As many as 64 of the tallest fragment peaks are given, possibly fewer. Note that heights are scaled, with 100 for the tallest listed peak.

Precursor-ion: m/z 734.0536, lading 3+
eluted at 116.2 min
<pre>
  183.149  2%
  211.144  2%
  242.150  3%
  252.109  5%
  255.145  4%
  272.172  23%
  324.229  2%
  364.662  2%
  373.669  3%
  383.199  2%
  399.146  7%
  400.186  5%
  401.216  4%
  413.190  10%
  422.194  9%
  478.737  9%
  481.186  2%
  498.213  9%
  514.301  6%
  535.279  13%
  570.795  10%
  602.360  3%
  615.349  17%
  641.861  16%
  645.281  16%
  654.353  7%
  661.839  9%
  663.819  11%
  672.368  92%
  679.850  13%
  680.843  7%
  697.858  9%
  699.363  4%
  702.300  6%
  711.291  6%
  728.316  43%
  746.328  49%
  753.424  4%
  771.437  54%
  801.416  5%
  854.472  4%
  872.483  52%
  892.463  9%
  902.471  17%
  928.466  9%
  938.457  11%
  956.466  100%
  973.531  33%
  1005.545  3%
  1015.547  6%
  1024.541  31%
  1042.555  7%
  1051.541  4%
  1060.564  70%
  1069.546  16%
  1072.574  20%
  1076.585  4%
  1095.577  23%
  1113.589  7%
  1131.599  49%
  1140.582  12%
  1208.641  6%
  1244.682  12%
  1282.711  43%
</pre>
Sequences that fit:
#1 NHM[Oxidation]VFTPLLASTTVGTLEPR - confident
Chemical formula: C97H158N26O30S | Monoisotopic mass: 2199.1358 Da | Precursor error: +1.4 ppm | Share of listed intensity explained: 76% | Backbone bonds with an ion: 17 of 19 | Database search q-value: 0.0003 | Protein: NADH:ubiquinone reductase (non-electrogenic) (CHLRE_16g691552v5, A0A2K3CWA6) | Residues: 102-121 | Species: Chlamydomonas reinhardtii | Precursor neutral mass: 2199.139 Da
Peak assignments: int PL-CO 183.15; int PL 211.14; b2 252.11; y2-NH3 255.15; y2 272.17; int PLL 324.23; b6-H2O^2+ 364.66; b6^2+ 373.67; b3 399.15; y3 401.22; b7-H2O^2+ 413.19; b7^2+ 422.19; b8^2+ 478.74; b4-NH3 481.19; b4 498.21; y4 514.30; b9^2+ 535.28; b10^2+ 570.80; y5 615.35; b5 645.28; y6-H2O 654.35; y6 672.37; b6-H2O 728.32; b6 746.33; y7-H2O 753.42; y7 771.44; y8-H2O 854.47; y8 872.48; b8-CH4SO 892.46; a8 928.47; b8-H2O 938.46; b8 956.47; y9 973.53; y10-H2O 1042.56; b9-H2O 1051.54; y10 1060.56; b9 1069.55; b10-CH4SO 1076.59; y11-H2O 1113.59; y11 1131.60; b10 1140.58; y12 1244.68

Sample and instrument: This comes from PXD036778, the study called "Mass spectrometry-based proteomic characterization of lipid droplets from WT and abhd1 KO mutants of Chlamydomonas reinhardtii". The sample analysed here came from Chlamydomonas reinhardtii. Sample details: material: isolated lipid droplets; treatment: nitrogen starvation; genotype: wild type. The digest was prepared with trypsin. For these measurements the instrument was Q Exactive HF.